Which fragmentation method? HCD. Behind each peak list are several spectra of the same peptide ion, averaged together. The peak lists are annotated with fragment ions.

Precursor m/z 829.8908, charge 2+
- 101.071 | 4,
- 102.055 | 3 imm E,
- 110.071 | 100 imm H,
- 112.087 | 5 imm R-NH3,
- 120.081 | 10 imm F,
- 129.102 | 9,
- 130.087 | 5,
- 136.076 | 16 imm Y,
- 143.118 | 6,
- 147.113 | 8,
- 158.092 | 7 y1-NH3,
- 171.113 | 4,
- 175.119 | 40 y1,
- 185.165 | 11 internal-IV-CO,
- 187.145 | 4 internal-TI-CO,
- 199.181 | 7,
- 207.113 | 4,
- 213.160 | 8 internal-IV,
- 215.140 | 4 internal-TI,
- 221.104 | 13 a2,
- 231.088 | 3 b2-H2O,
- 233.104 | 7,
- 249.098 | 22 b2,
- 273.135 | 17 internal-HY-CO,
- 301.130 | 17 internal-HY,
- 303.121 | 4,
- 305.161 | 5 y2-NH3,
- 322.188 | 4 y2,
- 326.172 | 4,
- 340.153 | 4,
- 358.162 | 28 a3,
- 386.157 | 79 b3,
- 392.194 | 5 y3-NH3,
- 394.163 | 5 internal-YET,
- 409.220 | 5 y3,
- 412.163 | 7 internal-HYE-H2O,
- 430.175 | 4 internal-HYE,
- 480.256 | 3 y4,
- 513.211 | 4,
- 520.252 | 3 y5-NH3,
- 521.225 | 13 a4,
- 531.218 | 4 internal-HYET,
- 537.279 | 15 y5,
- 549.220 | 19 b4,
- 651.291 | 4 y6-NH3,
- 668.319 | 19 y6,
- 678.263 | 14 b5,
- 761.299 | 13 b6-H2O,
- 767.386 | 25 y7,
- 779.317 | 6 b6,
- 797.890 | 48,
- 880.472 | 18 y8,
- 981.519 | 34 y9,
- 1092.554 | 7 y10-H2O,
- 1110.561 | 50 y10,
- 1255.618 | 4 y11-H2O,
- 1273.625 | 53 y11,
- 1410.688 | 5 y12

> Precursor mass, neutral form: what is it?
1657.767 Da, which is the difference m/z − 1.00728 multiplied by 2.

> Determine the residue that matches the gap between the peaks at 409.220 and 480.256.
The residue matching the gap of 71.036 is alanine (A), residue mass 71.037.

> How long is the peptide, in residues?
It has 14 residues.

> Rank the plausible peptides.
Q[Gln->pyro-Glu]HHYETIVMGASFR, probability 99%

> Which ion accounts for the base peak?
The ion observed at m/z 110.071 is imm H. It represents the immonium ion of histidine.

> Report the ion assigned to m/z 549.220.
You are looking at b4 at m/z 549.220, which corresponds to the first 4 residues (QHHY), charge 1+.

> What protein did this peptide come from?
Transaldolase A (talA, P0A867), residues 214 to 227.